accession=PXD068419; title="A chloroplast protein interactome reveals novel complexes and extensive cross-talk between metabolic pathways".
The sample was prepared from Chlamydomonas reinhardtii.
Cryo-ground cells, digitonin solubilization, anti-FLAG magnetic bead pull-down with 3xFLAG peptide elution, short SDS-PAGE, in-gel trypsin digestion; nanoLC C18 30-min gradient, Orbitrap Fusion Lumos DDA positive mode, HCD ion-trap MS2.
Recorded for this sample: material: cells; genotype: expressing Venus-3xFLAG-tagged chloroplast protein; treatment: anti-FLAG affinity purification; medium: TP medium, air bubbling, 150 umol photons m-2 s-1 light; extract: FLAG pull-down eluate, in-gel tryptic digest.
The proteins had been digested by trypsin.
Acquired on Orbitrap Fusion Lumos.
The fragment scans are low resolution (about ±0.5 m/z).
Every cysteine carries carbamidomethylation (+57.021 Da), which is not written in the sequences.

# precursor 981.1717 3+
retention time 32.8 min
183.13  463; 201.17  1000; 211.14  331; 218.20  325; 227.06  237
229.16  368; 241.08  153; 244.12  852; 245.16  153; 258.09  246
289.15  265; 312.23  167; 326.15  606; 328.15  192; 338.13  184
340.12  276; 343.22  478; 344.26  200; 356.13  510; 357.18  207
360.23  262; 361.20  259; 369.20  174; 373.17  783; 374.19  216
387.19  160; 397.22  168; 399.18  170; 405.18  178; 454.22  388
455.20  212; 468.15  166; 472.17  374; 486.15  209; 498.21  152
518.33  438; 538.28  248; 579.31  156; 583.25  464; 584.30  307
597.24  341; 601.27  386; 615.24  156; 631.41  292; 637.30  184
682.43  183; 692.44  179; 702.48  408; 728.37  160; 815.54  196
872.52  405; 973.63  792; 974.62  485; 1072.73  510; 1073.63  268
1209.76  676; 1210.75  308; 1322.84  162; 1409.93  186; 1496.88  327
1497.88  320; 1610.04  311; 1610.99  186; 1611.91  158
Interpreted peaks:
m/z 201.17: a2
m/z 973.63: y11
m/z 1209.76: y13
m/z 326.15: b3-H2O
m/z 1072.73: y12
m/z 974.62: y11 M+1
m/z 343.22: y4-NH3
m/z 583.25: b5-H2O
m/z 518.33: y6
m/z 702.48: y8
m/z 872.52: y10
m/z 454.22: b4-H2O
m/z 601.27: b5
m/z 472.17: b4
m/z 229.16: b2
m/z 211.14: b2-H2O
m/z 1496.88: y16
m/z 218.20: y2
m/z 1497.88: y16 M+1
m/z 1610.04: y17
m/z 1210.75: y13 M+1
m/z 631.41: y7
m/z 1073.63: y12 M+1
m/z 289.15: y3
m/z 360.23: y4
m/z 815.54: y9
m/z 1409.93: y15
m/z 1610.99: y17 M+1
m/z 682.43: b6-H2O
m/z 1322.84: y14
Candidate: EVDQEVESSETVLSSIHVTGLALGTAAAK
ID confidence: 99%
Other possibilities: -
PTMs: none | Chemical formula: C125H209N33O48 | Calculated mass: 2940.4928 Da | Precursor error: +0.2 ppm | Protein match: Nucleoplasmin-like domain-containing protein (CHLRE_12g551050v5, A0A2K3D658) | Protein positions: 14-42 | Precursor neutral mass: 2940.493 Da | Order taken from the database: E1-V2, D3-Q4, V6-V12, G24-T25, A28-K29